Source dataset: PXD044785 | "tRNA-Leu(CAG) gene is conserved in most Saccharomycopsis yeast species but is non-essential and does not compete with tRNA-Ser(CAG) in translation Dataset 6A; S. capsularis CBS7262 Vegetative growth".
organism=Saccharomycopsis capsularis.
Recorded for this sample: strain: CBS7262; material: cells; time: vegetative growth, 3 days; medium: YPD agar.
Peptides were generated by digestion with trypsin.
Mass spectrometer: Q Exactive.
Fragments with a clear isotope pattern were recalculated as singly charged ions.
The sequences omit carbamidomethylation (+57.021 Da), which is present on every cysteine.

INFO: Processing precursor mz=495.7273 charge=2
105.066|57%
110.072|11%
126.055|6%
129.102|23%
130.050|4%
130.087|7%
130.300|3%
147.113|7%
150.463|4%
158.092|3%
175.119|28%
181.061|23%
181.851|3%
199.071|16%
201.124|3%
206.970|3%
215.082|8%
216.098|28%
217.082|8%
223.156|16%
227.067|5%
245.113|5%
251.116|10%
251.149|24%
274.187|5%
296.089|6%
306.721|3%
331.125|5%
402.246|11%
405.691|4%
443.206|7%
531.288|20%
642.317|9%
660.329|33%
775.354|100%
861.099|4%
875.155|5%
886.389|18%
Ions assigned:
175.119  y1
274.187  y2
402.246  y3
531.288  y4
660.329  y5
775.354  y6
216.098  b2
331.125  b3
158.092  y1-NH3
642.317  y5-H2O
886.389  y7-NH3
443.206  y7-H2O 2+
199.071  b2-NH3
Top candidate: SQDEEQVR
Assignment confidence: high, 99%
Chemical formula: C38H63N13O18
Bond coverage: 6 of 7
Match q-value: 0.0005
Observed mass: 989.440 Da
Residues whose order the peaks leave open: S1-Q2